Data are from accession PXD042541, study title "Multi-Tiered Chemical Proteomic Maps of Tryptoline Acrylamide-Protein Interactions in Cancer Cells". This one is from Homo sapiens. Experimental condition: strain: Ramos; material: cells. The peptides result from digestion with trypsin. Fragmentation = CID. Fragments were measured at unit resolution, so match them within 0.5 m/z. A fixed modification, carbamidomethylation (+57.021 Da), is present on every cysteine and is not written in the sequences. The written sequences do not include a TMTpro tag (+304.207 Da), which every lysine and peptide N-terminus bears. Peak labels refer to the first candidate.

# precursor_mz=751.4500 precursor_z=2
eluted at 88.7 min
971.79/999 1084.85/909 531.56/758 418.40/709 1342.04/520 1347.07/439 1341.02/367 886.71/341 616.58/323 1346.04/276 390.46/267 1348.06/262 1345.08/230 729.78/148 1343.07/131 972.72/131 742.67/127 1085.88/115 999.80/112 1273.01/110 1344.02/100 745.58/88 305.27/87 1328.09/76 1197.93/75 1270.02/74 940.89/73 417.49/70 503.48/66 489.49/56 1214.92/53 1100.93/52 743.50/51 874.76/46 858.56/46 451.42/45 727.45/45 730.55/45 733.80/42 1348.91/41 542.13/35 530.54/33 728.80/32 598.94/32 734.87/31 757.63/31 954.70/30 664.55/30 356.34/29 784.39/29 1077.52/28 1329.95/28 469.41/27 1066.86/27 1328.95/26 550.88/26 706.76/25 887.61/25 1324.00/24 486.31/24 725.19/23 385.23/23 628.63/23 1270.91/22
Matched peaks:
390.46	a1
418.40	b1
503.48	y4
531.56	b2
616.58	y5
628.63	b3
729.78	a4
742.67	parent-H2O^2
745.58	y6
757.63	b4
874.76	y7
886.71	b5
887.61	b5 iso1
954.70	y8-NH3
971.79	y8
972.72	y8 iso1
999.80	b6
1066.86	y9-H2O
1084.85	y9
1085.88	y9 iso1
1100.93	b7
1197.93	b8-NH3
1214.92	b8
1328.09	b9
1328.95	b9 iso1
What it could be:
  ILPEEITNLR, 99%
Elemental formula: C61[13C]7H117N15[15N]2O20
Mass error: +1.2 ppm
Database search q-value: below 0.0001
Protein's organism: Homo sapiens
Observed mass: 1500.885 Da
Residues the ladder does not order: none